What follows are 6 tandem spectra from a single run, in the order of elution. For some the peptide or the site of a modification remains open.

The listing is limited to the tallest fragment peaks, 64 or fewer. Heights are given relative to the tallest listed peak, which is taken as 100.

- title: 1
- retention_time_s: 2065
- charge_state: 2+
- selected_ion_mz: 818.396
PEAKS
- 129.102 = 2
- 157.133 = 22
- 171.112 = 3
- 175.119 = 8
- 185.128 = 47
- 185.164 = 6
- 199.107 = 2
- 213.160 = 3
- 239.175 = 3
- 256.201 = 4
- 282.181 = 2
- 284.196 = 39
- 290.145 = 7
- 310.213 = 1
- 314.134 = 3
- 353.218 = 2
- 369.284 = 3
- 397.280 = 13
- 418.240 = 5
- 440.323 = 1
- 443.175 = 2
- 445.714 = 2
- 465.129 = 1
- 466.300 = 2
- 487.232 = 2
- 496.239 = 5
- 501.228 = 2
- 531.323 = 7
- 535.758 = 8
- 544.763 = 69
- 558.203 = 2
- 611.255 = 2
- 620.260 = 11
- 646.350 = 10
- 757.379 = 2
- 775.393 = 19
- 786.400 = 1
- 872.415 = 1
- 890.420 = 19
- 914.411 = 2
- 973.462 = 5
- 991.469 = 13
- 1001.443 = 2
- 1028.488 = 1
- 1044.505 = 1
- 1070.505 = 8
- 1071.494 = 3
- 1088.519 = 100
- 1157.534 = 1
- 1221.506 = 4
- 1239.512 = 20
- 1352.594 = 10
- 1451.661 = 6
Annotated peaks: 157.133 a2 | 171.112 PT-CO internal | 175.119 y1 | 185.128 b2 | 185.164 IV-CO internal | 199.107 PT internal | 213.160 IV internal | 256.201 a3 | 284.196 b3 | 290.145 y2 | 314.134 PTD internal | 369.284 a4 | 397.280 b4 | 418.240 y3 | 443.175 PTDE internal | 445.714 y7^2 | 465.129 C[+47.9847]PTD internal | 487.232 y8-H2O^2 | 496.239 y8^2 | 531.323 y4 | 535.758 y9-H2O^2 | 544.763 y9^2 | 558.203 PTDED internal | 611.255 y10-H2O^2 | 620.260 y10^2 | 646.350 y5 | 757.379 y6-H2O | 775.393 y6 | 872.415 y7-H2O | 890.420 y7 | 973.462 y8-H2O | 991.469 y8 | 1070.505 y9-H2O | 1071.494 y9-NH3 | 1088.519 y9 | 1221.506 y10-H2O | 1239.512 y10 | 1352.594 y11 | 1451.661 y12
Proposed sequence: AIVIC[+47.9847]PTDEDLKDR
Certainty: low, 40%
Runners-up: none

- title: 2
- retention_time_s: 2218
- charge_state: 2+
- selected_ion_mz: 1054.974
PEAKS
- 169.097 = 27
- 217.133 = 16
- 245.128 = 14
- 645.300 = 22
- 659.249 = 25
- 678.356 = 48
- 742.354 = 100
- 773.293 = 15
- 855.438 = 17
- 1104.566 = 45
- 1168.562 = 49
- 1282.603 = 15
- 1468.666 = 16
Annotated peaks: 169.097 b2 | 217.133 PF-CO internal | 245.128 PF internal | 645.300 y5 | 659.249 PFC[+125.0477]AD internal | 678.356 y6-CH4SO | 742.354 y6 | 773.293 PFC[+125.0477]ADN internal | 855.438 y7 | 1104.566 y10-CH4SO | 1168.562 y10 | 1282.603 y11 | 1468.666 y13
Proposed sequence: PAPFC[+125.0477]ADNPSELPPPM[+15.9949]ER
Certainty: fairly high, 85%
Runners-up: none
From protein: Segment polarity protein dishevelled homolog DVL-3 (DVL3, Q92997)

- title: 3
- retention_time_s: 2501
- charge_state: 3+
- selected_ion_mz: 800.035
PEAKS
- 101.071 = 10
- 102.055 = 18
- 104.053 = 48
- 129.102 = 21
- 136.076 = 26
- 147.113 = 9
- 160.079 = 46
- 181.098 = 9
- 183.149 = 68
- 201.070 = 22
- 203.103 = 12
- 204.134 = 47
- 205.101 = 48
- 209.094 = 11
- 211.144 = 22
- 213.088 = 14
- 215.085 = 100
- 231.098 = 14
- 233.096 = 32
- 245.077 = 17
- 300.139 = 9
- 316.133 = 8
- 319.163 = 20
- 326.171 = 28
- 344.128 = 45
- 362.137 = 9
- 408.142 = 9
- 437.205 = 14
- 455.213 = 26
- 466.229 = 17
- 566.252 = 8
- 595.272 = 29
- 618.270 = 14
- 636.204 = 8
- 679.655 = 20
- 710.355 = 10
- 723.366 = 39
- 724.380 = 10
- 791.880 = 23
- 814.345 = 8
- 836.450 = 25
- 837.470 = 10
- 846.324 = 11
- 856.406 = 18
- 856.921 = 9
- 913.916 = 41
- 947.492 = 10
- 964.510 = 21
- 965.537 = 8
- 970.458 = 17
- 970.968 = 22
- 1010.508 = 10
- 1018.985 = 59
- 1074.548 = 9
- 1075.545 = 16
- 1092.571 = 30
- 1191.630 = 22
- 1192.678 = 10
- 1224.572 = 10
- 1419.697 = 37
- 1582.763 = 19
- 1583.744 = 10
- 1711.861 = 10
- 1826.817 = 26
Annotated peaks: 101.071 imm(Q) | 102.055 imm(E) | 104.053 imm(M) | 129.102 y1-H2O | 136.076 imm(Y) | 147.113 y1 | 183.149 PI-CO internal | 203.103 TE-CO internal | 204.134 y2 | 205.101 a2 | 211.144 PI internal | 213.088 TE-H2O internal | 215.085 b2-H2O | 231.098 TE internal | 233.096 b2 | 245.077 DE internal | 319.163 y3 | 326.171 PID internal | 344.128 b3-H2O | 362.137 b3 | 408.142 DEY internal | 455.213 EPID internal | 466.229 y4 | 595.272 y5 | 679.655 y16^3 | 710.355 y11^2 | 723.366 y6 | 791.880 y12^2 | 836.450 y7 | 856.406 y13^2 | 913.916 y14^2 | 947.492 y8-NH3 | 964.510 y8 | 970.458 y15^2 | 1018.985 y16^2 | 1074.548 y9-H2O | 1075.545 y9-NH3 | 1092.571 y9 | 1191.630 y10 | 1419.697 y11 | 1582.763 y12 | 1826.817 y14
Proposed sequence: MTEPIDEYC[+125.0477]VQQLKEFDGK
Certainty: fairly high, 90%
Runners-up: none

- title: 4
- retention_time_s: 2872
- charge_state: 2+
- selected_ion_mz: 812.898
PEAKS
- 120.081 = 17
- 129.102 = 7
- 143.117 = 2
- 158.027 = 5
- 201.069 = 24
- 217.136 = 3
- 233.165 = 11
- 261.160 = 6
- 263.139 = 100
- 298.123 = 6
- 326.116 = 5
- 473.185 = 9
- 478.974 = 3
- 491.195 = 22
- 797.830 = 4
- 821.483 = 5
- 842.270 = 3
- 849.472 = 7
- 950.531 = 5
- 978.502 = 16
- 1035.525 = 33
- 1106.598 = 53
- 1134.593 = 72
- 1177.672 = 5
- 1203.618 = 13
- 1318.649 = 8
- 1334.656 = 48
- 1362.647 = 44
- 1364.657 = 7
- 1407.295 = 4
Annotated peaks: 120.081 imm(F) | 233.165 a2 | 261.160 b2 | 263.139 y2 | 298.123 C[+125.0477]P-CO internal | 326.116 C[+125.0477]P internal | 473.185 y3-H2O | 491.195 y3 | 978.502 b8 | 1035.525 b9 | 1106.598 a10 | 1134.593 b10 | 1334.656 a11 | 1362.647 b11
Proposed sequence: FLADRFVEGVC[+125.0477]PF
Certainty: medium, 80%
Runners-up: none

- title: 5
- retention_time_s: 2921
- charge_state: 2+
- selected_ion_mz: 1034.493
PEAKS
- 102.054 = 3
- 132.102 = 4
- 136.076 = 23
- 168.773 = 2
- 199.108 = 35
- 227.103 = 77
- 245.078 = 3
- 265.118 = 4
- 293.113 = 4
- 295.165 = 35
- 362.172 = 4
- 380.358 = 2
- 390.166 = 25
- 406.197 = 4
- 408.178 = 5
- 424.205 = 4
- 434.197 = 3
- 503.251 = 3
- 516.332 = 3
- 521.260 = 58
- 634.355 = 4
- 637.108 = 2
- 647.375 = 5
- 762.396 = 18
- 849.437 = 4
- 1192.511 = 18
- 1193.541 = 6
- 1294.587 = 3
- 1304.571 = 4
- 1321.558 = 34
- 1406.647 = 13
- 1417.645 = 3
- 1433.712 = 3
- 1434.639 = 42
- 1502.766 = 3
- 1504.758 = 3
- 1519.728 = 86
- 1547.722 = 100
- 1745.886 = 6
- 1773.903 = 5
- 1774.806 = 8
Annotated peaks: 102.054 imm(E) | 132.102 y1 | 136.076 imm(Y) | 199.108 PE-CO internal | 227.103 PE internal | 245.078 DE internal | 265.118 EY-CO internal | 293.113 EY internal | 295.165 y2 | 390.166 PEY internal | 406.197 y3-H2O | 424.205 y3 | 503.251 y4-H2O | 516.332 b4 | 521.260 y4 | 647.375 b5 | 762.396 b6 | 1192.511 b9 | 1321.558 b10 | 1406.647 a11 | 1434.639 b11 | 1519.728 a12 | 1547.722 b12
Proposed sequence: RVFIMDSC[+125.0477]DELIPEYL
Certainty: fairly high, 90%
Runners-up: none

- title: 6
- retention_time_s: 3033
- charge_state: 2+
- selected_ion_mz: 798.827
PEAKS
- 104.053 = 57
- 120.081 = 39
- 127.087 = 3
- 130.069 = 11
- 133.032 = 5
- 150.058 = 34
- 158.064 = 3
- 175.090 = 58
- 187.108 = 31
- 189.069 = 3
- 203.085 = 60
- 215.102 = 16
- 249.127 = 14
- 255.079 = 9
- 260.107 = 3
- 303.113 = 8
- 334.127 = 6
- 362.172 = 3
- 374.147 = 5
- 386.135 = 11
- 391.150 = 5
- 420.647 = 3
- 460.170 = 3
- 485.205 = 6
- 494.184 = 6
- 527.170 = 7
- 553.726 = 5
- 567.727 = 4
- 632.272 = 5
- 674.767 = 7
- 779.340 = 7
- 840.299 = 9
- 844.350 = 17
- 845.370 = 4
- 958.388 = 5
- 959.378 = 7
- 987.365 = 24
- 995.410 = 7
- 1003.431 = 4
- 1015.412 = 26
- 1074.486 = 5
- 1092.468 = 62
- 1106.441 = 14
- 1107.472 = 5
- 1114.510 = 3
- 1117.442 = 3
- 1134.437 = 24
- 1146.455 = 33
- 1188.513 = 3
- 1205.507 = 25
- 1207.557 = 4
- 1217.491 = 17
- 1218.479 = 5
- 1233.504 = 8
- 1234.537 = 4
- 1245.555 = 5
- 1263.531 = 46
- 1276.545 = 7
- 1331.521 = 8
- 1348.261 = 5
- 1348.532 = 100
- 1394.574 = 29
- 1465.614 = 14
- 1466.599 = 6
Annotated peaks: 104.053 imm(M) | 120.081 imm(F) | 150.058 y1 | 175.090 a2 | 189.069 MG internal | 203.085 b2 | 249.127 y2 | 260.107 AMG internal | 303.113 MGN internal | 334.127 b3 | 374.147 AMGN internal | 386.135 y3 | 391.150 b4 | 485.205 y4 | 632.272 y5 | 779.340 y6 | 995.410 y8 | 1092.468 y9 | 1263.531 y11 | 1348.532 b12 | 1394.574 y12 | 1465.614 y13
Proposed sequence: MAMGNPSEFFVDVM with a sodium ion in place of a proton (+21.982 Da); the site is not settled
Certainty: fairly high, 90%
Runners-up: none

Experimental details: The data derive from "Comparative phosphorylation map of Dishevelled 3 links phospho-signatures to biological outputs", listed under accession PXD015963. The sample was taken from Homo sapiens. Conditions of this sample: strain: HEK293T; material: cells, anti-FLAG immunoprecipitate (DVL3 gel band); genotype: FLAG-DVL3 overexpression; treatment: PLK1 co-expression; extract: unenriched digest. Protein digestion was performed with trypsin. Spectra from LTQ Orbitrap Elite, fragmentation method HCD.